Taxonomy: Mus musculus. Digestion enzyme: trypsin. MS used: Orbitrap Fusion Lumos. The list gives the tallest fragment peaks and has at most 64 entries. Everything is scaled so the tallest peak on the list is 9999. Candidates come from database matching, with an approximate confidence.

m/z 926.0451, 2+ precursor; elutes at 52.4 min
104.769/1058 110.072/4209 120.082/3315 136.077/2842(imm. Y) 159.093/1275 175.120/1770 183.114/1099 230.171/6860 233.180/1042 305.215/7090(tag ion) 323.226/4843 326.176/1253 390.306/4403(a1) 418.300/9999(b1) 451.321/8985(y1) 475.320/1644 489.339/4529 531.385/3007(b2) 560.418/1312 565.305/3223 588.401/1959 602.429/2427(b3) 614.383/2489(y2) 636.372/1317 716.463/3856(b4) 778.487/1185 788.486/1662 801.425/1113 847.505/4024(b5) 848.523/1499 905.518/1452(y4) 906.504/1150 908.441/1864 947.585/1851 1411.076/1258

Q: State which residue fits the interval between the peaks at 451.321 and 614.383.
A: Subtraction gives 163.062, which matches the residue mass of tyrosine (Y) (163.063).

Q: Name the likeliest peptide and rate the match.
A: [+304.2071]-LLANMVYQYK[+304.2071]
Chance of being right: 0.99

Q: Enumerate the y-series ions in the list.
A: y1, y2 and y4.